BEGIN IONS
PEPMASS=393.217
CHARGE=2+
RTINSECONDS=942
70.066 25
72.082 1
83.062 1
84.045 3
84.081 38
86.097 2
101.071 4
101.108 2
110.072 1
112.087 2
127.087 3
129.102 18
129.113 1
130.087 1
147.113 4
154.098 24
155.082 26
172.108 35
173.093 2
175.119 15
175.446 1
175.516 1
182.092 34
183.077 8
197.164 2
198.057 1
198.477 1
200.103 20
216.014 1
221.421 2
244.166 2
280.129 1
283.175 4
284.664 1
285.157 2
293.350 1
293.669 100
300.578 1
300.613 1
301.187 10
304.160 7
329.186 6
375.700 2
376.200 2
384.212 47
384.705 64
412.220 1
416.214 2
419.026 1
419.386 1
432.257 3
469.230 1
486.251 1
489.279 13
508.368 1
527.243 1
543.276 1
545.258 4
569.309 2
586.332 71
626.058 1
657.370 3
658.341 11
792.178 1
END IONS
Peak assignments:
175.119  y1 +R
489.279  y4 +AKD
586.332  y5 +P
293.669  y5^2+
200.103  b2 +AQ
569.309  y5-NH3
284.664  y5-H2O^2+
285.157  y5-NH3^2+
182.092  b2-H2O
183.077  b2-NH3
280.129  b3-NH3
172.108  a2
384.212  parent-H2O^2+
384.705  parent-NH3^2+
412.220  internal PAKD
70.066  imm(P)
84.045  imm(Q-NH3)
84.081  imm(K-NH3)
101.071  imm(Q)
101.108  imm(K)
112.087  imm(R-NH3)
129.113  imm(R)
Suggested sequence: AQPAKDR, very low

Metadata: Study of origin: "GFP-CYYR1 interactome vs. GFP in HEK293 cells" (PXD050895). Species sampled: Homo sapiens. The sample: strain: HEK293; material: cell lysate; extract: GFP-Trap affinity pull-down. Proteins were subjected to digestion with trypsin. Acquired on Q Exactive HF-X with HCD.